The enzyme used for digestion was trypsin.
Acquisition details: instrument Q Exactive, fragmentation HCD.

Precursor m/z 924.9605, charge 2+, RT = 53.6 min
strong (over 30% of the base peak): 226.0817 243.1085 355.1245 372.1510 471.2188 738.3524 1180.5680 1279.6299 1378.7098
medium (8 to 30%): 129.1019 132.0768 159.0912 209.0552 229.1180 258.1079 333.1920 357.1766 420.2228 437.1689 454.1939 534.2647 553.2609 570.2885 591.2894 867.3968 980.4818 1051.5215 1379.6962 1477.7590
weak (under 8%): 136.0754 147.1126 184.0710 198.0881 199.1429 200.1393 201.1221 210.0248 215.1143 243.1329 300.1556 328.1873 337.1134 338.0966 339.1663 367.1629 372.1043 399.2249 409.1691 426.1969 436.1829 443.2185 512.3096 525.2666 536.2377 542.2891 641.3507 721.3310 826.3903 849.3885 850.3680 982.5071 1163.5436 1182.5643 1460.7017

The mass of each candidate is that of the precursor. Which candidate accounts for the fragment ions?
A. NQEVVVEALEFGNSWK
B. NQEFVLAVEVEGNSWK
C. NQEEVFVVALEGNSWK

Answer: A, NQEVVVEALEFGNSWK. Compare the matched b and y ions: 18 for A, 8 for B and 8 for C.

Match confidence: 99%
Ions assigned:
147.1126  y1+ +K
333.1920  y2+ +W
420.2228  y3+ +S
534.2647  y4+ +N
591.2894  y5+ +G
738.3524  y6+ +F
867.3968  y7+ +E
980.4818  y8+ +L
1051.5215  y9+ +A
1180.5680  y10+ +E
1279.6299  y11+ +V
1378.7098  y12+ +V
1477.7590  y13+ +V
243.1085  b2+ +NQ
372.1510  b3+ +E
471.2188  b4+ +V
570.2885  b5+ +V
982.5071  b9+
129.1019  y1-H2O+
721.3310  y6-NH3+
849.3885  y7-H2O+
850.3680  y7-NH3+
1163.5436  y10-NH3+
226.0817  b2-NH3+
355.1245  b3-NH3+
454.1939  b4-NH3+
553.2609  b5-NH3+
215.1143  a2+
542.2891  a5+
199.1429  internal-VV
201.1221  internal-EV-CO
229.1180  internal-EV
243.1329  internal-LE
258.1079  internal-QE
300.1556  internal-VEA
328.1873  internal-EVV
339.1663  internal-QEV-H2O
357.1766  internal-QEV
399.2249  internal-VVEA
159.0912  Imm-W